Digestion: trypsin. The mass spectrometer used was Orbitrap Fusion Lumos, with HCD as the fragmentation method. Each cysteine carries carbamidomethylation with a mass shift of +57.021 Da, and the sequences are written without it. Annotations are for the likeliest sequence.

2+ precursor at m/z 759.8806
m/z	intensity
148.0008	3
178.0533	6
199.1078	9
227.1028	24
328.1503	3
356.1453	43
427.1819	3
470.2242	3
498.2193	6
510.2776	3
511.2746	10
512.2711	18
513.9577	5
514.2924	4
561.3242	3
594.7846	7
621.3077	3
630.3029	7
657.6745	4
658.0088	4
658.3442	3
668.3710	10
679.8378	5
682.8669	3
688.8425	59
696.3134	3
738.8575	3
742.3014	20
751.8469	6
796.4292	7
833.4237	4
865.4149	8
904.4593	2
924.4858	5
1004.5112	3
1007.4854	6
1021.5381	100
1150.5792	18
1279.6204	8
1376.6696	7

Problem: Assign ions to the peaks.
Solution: 512.27 y5; 668.37 y6 +R; 796.43 y7 +Q; 924.49 y8 +Q; 1021.54 y9 +P; 511.27 y9++; 1150.58 y10 +E; 1279.62 y11 +E; 1376.67 y12 +P; 688.84 y12++; 498.22 b5; 1007.49 b9; 1004.51 y9-NH3; 679.84 y12-H2O++; 470.22 a5; 199.11 int. PE-CO; 227.10 int. PE; 356.15 int. PEE; 427.18 int. APEE; 510.28 int. PQQR

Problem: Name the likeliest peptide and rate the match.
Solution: AAPEEPQQRPPEAV (prob. 0.99)

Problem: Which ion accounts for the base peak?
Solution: Peak at m/z 1021.5381, assigned y9: the last 9 residues (PQQRPPEAV), charge 1+.

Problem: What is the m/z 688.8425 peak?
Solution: m/z 688.8425, ion y12++, the last 12 residues (PEEPQQRPPEAV), charge 2+.